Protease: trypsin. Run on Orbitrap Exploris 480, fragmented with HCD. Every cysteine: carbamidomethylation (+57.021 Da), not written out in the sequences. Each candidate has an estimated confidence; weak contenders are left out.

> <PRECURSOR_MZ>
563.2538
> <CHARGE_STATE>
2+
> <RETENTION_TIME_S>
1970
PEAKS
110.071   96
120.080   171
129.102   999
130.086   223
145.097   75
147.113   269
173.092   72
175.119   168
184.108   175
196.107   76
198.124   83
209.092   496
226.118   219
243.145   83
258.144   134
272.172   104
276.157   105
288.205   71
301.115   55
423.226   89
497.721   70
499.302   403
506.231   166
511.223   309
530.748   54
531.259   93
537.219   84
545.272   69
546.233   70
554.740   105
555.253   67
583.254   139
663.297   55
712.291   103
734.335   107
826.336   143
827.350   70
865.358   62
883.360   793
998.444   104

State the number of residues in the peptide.
It has 9 residues.

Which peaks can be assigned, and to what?
| m/z | ion |
|---|---|
| 147.113 | y1 +K |
| 276.157 | y2 +Q(deam) |
| 423.226 | y3 +F |
| 583.254 | y4 +C |
| 712.291 | y5 +E |
| 826.336 | y6 +N |
| 883.360 | y7 +G |
| 506.231 | y8 2+ +K |
| 243.145 | b2 +NK |
| 129.102 | y1-H2O |
| 130.086 | y1-NH3 |
| 258.144 | y2-H2O |
| 865.358 | y7-H2O |
| 497.721 | y8-NH3 2+ |
| 226.118 | b2-NH3 |
| 272.172 | a3 |
| 554.740 | precursor-NH3 2+ |
| 301.115 | int. GNE |
| 120.080 | F immonium |

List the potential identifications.
NKGNECFQ(deam)K, probability 0.99

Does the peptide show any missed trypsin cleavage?
missed=1; after K2.